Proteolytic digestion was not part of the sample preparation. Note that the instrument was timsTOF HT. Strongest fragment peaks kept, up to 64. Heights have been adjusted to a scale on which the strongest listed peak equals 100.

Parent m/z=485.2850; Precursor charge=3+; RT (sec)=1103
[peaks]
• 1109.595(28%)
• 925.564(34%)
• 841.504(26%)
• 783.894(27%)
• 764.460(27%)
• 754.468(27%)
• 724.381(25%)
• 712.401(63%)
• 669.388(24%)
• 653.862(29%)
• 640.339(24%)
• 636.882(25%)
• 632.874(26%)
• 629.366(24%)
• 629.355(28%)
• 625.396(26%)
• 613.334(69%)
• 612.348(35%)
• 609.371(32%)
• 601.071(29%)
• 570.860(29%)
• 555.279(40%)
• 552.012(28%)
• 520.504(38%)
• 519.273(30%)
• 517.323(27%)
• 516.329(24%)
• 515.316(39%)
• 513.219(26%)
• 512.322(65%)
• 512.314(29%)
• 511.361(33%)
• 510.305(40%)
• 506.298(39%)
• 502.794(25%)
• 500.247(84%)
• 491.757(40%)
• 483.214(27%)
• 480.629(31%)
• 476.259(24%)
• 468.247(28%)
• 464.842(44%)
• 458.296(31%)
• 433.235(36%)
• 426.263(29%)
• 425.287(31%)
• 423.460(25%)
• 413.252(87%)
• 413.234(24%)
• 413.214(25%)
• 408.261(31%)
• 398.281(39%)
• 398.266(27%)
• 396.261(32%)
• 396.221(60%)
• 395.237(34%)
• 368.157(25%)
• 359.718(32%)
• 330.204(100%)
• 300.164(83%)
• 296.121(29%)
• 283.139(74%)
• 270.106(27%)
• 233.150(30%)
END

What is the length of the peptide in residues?
Number of residues: 14.

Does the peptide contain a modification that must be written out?
No, nothing to report.

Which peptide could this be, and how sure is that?
  AENGKLVINGKPIT [secure]

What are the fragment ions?
y2 at 233.150 | y3 at 330.204 | internal GKPI at 396.261 | b8(2+) at 413.252 | y4 at 458.296 | b5-17 at 483.214 | b5 at 500.247 | y5 at 515.316 | b6 at 613.334 | y6 at 629.366 | b7 at 712.401 | y8 at 841.504

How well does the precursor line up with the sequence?
m/z calculated: 485.2840. Resulting error: +2.2 ppm.

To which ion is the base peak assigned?
m/z 330.204 is y3: the last 3 residues (PIT), charge 1+.

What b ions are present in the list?
b5, b6, b7 and b8.